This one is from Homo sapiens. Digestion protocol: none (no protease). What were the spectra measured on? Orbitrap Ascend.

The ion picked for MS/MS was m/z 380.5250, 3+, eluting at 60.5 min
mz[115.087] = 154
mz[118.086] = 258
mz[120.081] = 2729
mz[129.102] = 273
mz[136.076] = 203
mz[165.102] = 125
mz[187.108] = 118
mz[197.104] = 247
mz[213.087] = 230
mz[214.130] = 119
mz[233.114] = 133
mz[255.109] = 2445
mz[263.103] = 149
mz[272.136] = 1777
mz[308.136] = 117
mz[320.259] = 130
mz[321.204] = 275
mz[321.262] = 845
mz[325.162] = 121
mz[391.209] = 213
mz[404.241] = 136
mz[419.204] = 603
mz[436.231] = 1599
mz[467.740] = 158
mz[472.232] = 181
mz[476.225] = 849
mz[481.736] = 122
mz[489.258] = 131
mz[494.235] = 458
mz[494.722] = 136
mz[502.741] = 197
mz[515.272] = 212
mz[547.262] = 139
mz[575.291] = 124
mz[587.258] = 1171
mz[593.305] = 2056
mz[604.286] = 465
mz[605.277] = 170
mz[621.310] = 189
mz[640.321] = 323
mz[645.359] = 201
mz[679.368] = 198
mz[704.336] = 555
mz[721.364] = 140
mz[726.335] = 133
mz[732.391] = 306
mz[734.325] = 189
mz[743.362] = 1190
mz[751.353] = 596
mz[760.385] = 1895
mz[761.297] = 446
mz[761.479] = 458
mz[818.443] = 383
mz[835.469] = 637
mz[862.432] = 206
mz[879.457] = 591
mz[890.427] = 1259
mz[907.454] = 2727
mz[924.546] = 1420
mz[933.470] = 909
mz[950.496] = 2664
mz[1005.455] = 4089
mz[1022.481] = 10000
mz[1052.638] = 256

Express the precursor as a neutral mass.
Evaluating 3 × (m/z − 1.00728) gives 1138.553 Da.

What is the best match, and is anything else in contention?
DRFQGRFDV
Est. probability: 99%

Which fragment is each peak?
118.086,y(1)
120.081,F immonium
214.130,GR internal
233.114,y(2)
255.109,b(2)-NH3
263.103,FD internal
272.136,b(2)
391.209,a(3)
419.204,b(3)
476.225,GRFD internal
489.258,RFQG internal
502.741,b(8)-H2O++
547.262,b(4)
575.291,y(5)-H2O
587.258,b(5)-NH3
593.305,y(5)
604.286,b(5)
704.336,y(6)-NH3
721.364,y(6)
732.391,a(6)
743.362,b(6)-NH3
760.385,b(6)
879.457,a(7)
890.427,b(7)-NH3
907.454,b(7)
1005.455,b(8)-NH3
1022.481,b(8)

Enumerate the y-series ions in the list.
y1, y2, y5 and y6.

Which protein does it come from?
Sodium/potassium-transporting ATPase subunit beta-1 (ATP1B1, P05026), residues 289 to 297.

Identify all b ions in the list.
b2, b3, b4, b5, b6, b7 and b8.

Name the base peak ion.
The peak at m/z 1022.481 comes from b(8), that is, the first 8 residues (DRFQGRFD), charge 1+.